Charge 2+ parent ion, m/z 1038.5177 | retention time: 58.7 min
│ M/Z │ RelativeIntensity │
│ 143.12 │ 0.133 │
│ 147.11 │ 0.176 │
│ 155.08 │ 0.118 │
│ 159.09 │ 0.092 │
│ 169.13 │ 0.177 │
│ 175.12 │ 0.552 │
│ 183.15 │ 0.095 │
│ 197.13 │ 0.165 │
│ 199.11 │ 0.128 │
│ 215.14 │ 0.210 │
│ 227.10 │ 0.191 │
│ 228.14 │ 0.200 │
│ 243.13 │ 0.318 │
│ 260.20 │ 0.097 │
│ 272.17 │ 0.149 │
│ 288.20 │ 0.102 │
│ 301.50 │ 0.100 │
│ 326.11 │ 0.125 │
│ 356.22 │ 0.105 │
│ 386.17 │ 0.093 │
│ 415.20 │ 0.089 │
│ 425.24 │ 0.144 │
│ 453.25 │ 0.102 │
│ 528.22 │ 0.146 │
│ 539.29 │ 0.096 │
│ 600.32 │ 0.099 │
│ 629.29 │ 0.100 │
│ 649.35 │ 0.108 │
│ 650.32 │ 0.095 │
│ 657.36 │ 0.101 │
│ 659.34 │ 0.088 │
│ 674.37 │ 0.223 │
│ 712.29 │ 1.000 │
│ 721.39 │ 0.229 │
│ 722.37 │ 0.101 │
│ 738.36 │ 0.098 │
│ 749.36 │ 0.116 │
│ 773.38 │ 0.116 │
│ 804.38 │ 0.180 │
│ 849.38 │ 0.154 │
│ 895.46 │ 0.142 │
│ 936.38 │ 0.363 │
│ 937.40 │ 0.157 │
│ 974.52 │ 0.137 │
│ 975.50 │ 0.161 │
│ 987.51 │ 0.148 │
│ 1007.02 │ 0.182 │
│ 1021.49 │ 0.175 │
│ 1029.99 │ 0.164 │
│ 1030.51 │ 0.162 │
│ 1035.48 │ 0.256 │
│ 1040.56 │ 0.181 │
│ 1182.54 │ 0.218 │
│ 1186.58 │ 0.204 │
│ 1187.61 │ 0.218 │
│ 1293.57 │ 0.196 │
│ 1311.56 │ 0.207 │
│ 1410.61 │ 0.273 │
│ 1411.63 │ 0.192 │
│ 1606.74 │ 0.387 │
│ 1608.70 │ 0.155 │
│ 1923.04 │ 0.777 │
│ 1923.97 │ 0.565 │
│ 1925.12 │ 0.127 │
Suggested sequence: ELLNPVVEFVSHPSTTC[+47.9847]R [90%]
Molecular formula: C89H142N24O31S
Calculated monoisotopic mass: 2074.9994 Da
Share of listed intensity explained: 34%
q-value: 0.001
Neutral mass: 2075.021 Da
Residues the ladder does not order: E1-L2, P5-V6, F9-V10, S11-H12, P13-T16
Fragment matches: 175.12 y1; 326.11 y2; 712.29 y6; 936.38 y8; 1182.54 y10; 1311.56 y11; 1410.61 y12; 1606.74 y14; 243.13 b2; 356.22 b3; 1293.57 y11-H2O; 649.35 b6-NH3; 215.14 a2; 1029.99 parent-NH3²⁺

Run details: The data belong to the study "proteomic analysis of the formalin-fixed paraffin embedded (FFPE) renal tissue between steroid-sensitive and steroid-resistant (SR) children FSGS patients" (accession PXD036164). The sample under study is from Homo sapiens. Recorded for this sample: material: kidney biopsy, formalin-fixed paraffin-embedded; clinical group: focal segmental glomerulosclerosis (children). The sample was digested using trypsin. Tandem mass spectra were obtained on Q Exactive HF by means of HCD fragmentation.